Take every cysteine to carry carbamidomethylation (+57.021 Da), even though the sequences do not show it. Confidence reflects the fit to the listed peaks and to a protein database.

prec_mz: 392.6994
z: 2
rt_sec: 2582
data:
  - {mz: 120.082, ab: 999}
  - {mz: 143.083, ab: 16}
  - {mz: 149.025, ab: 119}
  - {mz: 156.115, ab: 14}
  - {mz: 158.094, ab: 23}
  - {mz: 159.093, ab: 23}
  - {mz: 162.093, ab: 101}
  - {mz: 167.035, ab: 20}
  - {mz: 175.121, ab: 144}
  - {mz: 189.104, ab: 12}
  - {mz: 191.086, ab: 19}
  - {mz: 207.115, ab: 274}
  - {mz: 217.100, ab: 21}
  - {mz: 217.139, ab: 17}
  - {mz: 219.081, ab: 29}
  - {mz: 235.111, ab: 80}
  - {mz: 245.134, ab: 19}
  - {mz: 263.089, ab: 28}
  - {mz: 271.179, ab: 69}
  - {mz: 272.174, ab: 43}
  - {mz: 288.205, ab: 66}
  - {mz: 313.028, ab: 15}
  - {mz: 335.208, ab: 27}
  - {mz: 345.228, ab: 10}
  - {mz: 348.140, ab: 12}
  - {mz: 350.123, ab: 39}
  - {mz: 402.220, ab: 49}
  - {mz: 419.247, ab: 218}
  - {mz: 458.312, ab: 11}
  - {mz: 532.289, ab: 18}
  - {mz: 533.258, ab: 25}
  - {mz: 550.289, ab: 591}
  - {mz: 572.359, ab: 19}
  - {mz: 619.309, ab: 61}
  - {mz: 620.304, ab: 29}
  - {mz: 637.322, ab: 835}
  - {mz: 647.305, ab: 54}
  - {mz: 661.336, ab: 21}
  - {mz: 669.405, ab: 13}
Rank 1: FSMMLR (firm, 99%)
Mods: none; Molecular formula: C34H57N9O8S2; Calculated mass: 783.3772 Da; Share of listed intensity explained: 87%; Measured neutral mass: 783.384 Da
Peaks accounted for: 120.08 -> imm(F), 637.32 -> y5, 550.29 -> y4, 207.12 -> a2, 419.25 -> y3, 175.12 -> y1, 235.11 -> b2, 271.18 -> y2-NH3, 288.21 -> y2, 619.31 -> y5-H2O, 402.22 -> y3-NH3, 350.12 -> int. SMM, 219.08 -> int. SM, 263.09 -> int. MM, 533.26 -> y4-NH3, 158.09 -> y1-NH3, 217.10 -> b2-H2O, 245.13 -> int. ML, 191.09 -> int. SM-CO, 217.14 -> int. ML-CO, 348.14 -> b3-H2O

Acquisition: The sample is from Homo sapiens. Digested with trypsin. Fragmentation used: HCD.